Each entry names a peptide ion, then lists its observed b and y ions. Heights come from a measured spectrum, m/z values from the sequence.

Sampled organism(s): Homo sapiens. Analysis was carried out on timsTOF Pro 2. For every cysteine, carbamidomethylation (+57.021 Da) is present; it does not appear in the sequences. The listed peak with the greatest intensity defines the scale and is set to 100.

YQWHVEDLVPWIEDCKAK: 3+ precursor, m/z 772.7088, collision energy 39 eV
292.129   23 = b2
479.706   33 = b7++
506.276   15 = y4
525.258   29 = y8++
536.248   75 = b8++
573.784   100 = y9++
585.783   24 = b9++
615.267   21 = b4
621.302   16 = y5
623.318   35 = y10++
634.309   19 = b10++
714.336   24 = b5
750.345   25 = y6
801.895   35 = y13++
843.378   16 = b6
848.412   30 = b13++
863.429   19 = y7
919.959   17 = y15++
958.405   18 = b7
1012.999   21 = y16++
1049.508   21 = y8
1071.489   42 = b8
1146.561   15 = y9
1170.558   22 = b9
1245.630   31 = y10
1453.690   9 = b11
1602.783   14 = y13

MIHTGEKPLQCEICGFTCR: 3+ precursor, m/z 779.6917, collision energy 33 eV
382.191   91 = b3
436.197   31 = y3
483.238   98 = b4
540.260   67 = b5
568.300   52 = b10++
583.266   46 = y4
640.287   16 = y5
648.315   100 = b11++
669.302   34 = b6
769.379   71 = b13++
770.839   60 = y12++
800.318   46 = y6
834.886   60 = y13++
849.394   47 = b14++
913.402   50 = y7
927.918   75 = y15++
978.442   62 = y16++
1046.972   60 = y17++
1135.593   32 = b10
1202.475   16 = y9

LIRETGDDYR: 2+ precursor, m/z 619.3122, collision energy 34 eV
338.182   32 = y2
383.277   55 = b3
453.209   43 = y3
613.367   90 = b5
726.305   8 = y6
785.415   28 = b7
855.348   49 = y7
900.442   100 = b8
1063.505   76 = b9

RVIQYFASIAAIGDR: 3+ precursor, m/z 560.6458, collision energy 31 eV
347.167   65 = y3
404.229   63 = b6++
460.251   84 = y4
483.264   73 = b8++
497.319   100 = b4
531.289   65 = y5
602.326   59 = y6
656.338   43 = y12++
660.383   97 = b5
715.410   71 = y7
762.414   35 = y14++
802.442   73 = y8
807.451   68 = b6
873.479   88 = y9
878.488   30 = b7
965.520   50 = b8
1020.547   39 = y10
1078.604   46 = b9
1149.641   44 = b10
1220.679   27 = b11

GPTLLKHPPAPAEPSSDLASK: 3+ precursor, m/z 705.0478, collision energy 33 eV
234.145   41 = y2
506.801   84 = b10++
533.293   16 = y5
551.275   100 = y11++
590.846   33 = b12++
610.392   31 = b6
655.367   42 = b13++
683.846   65 = y14++
707.357   32 = y7
747.451   65 = b7
804.410   56 = y8
816.423   57 = y16++
844.504   33 = b8
848.439   56 = b17++
872.965   42 = y17++
904.981   48 = b18++
929.507   65 = y18++
933.452   67 = y9
980.031   57 = y19++
1012.594   73 = b10
1101.542   30 = y11
1269.632   47 = y13
1309.726   41 = b13
1366.685   56 = y14

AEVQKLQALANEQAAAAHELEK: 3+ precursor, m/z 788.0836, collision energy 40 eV
428.214   49 = b4
434.730   39 = y8++
434.748   89 = b8++
470.248   88 = y9++
491.290   53 = b9++
518.282   38 = y4
534.278   42 = y10++
556.309   46 = b5
583.830   83 = b11++
598.799   42 = y11++
648.351   34 = b12++
655.341   26 = y5
655.820   36 = y12++
669.393   38 = b6
691.339   17 = y13++
712.381   46 = b13++
726.378   33 = y6
747.899   100 = b14++
783.400   72 = y15++
797.415   33 = y7
797.452   40 = b7
847.429   56 = y16++
868.452   42 = y8
868.489   32 = b8
903.971   29 = y17++
922.984   50 = b18++
939.489   42 = y9
968.018   57 = y18++
981.573   36 = b9
987.506   51 = b19++
1032.048   35 = y19++
1052.610   52 = b10
1067.548   43 = y10
1081.582   35 = y20++
1166.653   33 = b11
1196.591   58 = y11
1310.634   53 = y12
1494.791   38 = b14

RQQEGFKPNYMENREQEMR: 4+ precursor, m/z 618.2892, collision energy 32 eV
285.167   42 = b2
437.730   69 = b7++
481.727   81 = y7++
546.249   78 = y8++
563.261   68 = y4
599.290   49 = b5
611.769   82 = y9++
692.303   29 = y5
693.300   21 = y10++
746.358   92 = b6
750.322   47 = y11++
798.848   100 = y12++
874.453   59 = b7
954.445   59 = b15++
964.941   77 = y15++

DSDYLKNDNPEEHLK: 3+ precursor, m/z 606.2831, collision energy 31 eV
318.093   46 = b3
376.701   46 = y6++
397.256   36 = y3
433.722   80 = y7++
476.206   30 = b8++
481.157   47 = b4
526.298   76 = y4
548.257   100 = y9++
594.241   38 = b5
655.341   35 = y5
668.846   79 = y11++
750.378   61 = y12++
752.394   39 = y6
779.326   55 = b13++
807.892   45 = y13++
866.437   5 = y7
951.405   47 = b8
981.464   38 = y8
1065.448   20 = b9
1095.506   52 = y9

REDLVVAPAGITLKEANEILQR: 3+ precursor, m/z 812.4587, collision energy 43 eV
286.151   44 = b2
303.178   48 = y2
401.178   47 = b3
416.262   42 = y3
504.777   95 = b10++
529.346   17 = y4
550.807   41 = y9++
607.349   48 = y10++
611.843   76 = b12++
613.330   39 = b5
658.388   15 = y5
668.385   28 = b13++
712.399   21 = b6
714.414   55 = y12++
742.925   75 = y13++
772.431   33 = y6
783.436   73 = b7
796.954   100 = b15++
826.970   37 = y15++
832.473   63 = b16++
843.468   31 = y7
862.489   47 = y16++
889.494   42 = b17++
951.526   43 = b9
972.511   69 = y8
1008.547   19 = b10
1010.557   30 = b19++
1067.099   30 = b20++
1100.606   33 = y9
1121.631   37 = b11
1213.690   26 = y10
1222.679   37 = b12
1314.738   52 = y11
1335.763   13 = b13
1484.843   25 = y13
1652.933   24 = y15

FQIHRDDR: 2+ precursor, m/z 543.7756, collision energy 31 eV
276.134   76 = b2
290.146   68 = y2
682.378   83 = b5
698.333   78 = y5
797.405   82 = b6
811.417   100 = y6
912.432   67 = b7